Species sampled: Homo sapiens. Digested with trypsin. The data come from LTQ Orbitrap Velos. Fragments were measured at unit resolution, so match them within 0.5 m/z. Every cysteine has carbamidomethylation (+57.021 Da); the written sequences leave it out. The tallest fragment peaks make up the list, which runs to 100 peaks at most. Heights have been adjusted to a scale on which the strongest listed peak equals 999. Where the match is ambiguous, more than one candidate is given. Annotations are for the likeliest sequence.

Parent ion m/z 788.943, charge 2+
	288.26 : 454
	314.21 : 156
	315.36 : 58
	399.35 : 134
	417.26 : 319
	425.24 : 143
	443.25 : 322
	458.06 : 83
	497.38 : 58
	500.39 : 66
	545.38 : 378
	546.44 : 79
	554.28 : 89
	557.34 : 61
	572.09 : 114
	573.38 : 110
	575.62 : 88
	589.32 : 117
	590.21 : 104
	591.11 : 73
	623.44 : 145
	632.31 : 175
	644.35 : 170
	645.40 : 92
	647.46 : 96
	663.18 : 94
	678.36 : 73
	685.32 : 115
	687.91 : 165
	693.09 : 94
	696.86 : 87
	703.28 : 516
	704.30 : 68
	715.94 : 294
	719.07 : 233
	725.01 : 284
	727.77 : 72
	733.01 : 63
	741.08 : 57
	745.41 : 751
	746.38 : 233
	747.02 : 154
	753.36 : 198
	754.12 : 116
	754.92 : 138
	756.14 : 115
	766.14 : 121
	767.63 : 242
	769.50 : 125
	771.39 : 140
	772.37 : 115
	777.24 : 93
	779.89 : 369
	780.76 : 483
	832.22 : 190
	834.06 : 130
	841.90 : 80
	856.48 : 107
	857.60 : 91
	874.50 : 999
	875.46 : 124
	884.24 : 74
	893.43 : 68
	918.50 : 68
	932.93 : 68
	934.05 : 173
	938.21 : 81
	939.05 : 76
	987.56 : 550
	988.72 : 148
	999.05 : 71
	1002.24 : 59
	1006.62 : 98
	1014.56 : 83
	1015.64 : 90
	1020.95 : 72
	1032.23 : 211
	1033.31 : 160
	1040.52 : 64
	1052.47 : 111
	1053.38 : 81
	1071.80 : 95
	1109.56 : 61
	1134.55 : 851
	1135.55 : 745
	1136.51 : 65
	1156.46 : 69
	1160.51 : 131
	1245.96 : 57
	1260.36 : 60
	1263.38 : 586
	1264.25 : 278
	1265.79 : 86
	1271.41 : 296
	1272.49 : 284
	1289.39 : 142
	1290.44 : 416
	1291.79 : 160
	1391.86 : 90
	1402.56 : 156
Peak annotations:
- 288.26: y2
- 314.21: b4
- 417.26: y3
- 425.24: b5-H2O
- 443.25: b5
- 545.38: y4
- 546.44: y4+i
- 573.38: b6-NH3
- 632.31: y10^2
- 644.35: y5
- 645.40: y5+i
- 685.32: b7-H2O
- 703.28: b7
- 704.30: b7+i
- 725.01: y12^2
- 745.41: y6
- 746.38: y6+i
- 753.36: y13^2
- 779.89: precursor-H2O^2
- 780.76: precursor-NH3^2
- 832.22: b8
- 856.48: y7-H2O
- 874.50: y7
- 875.46: y7+i
- 987.56: y8
- 988.72: y8+i
- 1014.56: b10-H2O
- 1134.55: y9
- 1135.55: y9+i
- 1160.51: b11
- 1263.38: y10
- 1264.25: y10+i
- 1391.86: y11
- 1402.56: b13
Sequence: AGGKEFLETVKELR
Est. probability: 99%
Other possibilities: -
Molecular formula: C70H117N19O22; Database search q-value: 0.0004; From protein: Core histone macro-H2A.2 (MACROH2A2, Q9P0M6); Taxon: Homo sapiens; Precursor neutral mass: 1575.871 Da